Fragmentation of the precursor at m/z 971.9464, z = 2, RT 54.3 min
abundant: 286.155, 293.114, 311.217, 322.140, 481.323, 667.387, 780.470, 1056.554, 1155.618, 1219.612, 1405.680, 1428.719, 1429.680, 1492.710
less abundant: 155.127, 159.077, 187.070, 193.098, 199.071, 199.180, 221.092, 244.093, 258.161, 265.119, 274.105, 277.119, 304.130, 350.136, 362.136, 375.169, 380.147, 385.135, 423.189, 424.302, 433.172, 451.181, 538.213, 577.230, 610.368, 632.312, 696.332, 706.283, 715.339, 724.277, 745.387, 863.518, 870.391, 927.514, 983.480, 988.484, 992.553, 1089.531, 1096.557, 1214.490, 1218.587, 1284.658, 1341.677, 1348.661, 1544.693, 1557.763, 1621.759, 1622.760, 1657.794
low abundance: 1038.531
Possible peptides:
1) TGYESGEYEM(ox)LGEGLGVK(+8), probability 99%
Modified residues: oxidation on M10 and a heavy SILAC label on K18; Calculated monoisotopic mass: 1941.8757 Da; Cleavages seen: 15 of 17; Protein: Dynactin subunit 2 (DCTN2, Q13561); Residues whose order the peaks leave open: T1-G2, G16-V17
Labelled peaks:
y1	155.127
b2	159.077
int. GE	187.070
int. GY-CO	193.098
int. GY	221.092
int. GEG	244.093
int. YE-CO	265.119
int. ESG	274.105
int. YE	293.114
b3-H2O	304.130
y3	311.217
b3	322.140
int. GYE	350.136
int. YES-H2O	362.136
int. YES	380.147
a4	423.189
y4	424.302
b4-H2O	433.172
b4	451.181
y5	481.323
b5	538.213
b6-H2O	577.230
y6	610.368
y7	667.387
b7	724.277
y8	780.470
y9	927.514
y10-CH4SO	992.553
y10-H2O	1038.531
y10	1056.554
y11-CH4SO	1155.618
y11	1219.612
y12-CH4SO	1284.658
y13-CH4SO	1341.677
y12	1348.661
y13	1405.680
y14-CH4SO	1428.719
y14	1492.710
y15-CH4SO	1557.763
y15	1621.759
y15 isotope	1622.760

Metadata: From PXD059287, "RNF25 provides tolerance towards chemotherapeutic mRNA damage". Species of origin: Homo sapiens. The study asks how cells tolerate RNA damage caused by the chemotherapeutic nucleoside analogue azacytidine, and identifies RNF25 as a resistance factor and GCN1/GCN2 as mediators of the integrated stress response. Triple-SILAC-labelled HAP1 cells of different genotypes (control AAVS, RNF25, GCN1 or GCN2 knockout) were treated with cytidine or azacytidine for 4 hours. Labels were pooled, and ubiquitylome (diGly) and phosphoproteome enrichments were analysed. Experimental condition: strain: HAP1; material: cells; dose: 5 µM; time: 4 hours; extract: diGly (ubiquitin remnant) peptide enrichment. For digestion, trypsin was used. Acquired on Q Exactive Plus with HCD.